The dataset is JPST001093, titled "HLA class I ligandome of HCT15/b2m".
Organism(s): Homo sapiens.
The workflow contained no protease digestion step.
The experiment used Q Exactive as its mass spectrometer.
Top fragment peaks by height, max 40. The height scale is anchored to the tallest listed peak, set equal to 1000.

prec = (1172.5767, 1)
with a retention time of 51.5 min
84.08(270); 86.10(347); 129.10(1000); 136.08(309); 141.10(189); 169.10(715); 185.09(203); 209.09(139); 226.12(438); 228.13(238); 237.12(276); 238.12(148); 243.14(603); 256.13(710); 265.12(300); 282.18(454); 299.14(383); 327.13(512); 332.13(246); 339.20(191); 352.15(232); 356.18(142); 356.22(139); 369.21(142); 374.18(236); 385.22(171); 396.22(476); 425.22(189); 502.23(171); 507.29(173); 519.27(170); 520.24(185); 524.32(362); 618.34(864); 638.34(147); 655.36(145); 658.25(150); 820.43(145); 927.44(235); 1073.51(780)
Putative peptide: YYIDCIRQV
Est. probability: 99%
Runners-up: none
Mods: none
Elemental formula: C53H81N13O15S
Error: -0.1 ppm
Share of listed intensity explained: 25%
Bond coverage: 4 of 8
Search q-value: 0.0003
Neutral mass: 1171.569 Da
Residues whose order the peaks leave open: I3-D4, I6-R7, Q8-V9
Matched peaks: 618.34: y(5) | 327.13: b(2) | 658.25: b(5) | 927.44: b(7) | 228.13: y(2)-H2O | 299.14: a(2) | 332.13: int. IDC | 86.10: imm. L/I | 136.08: imm. Y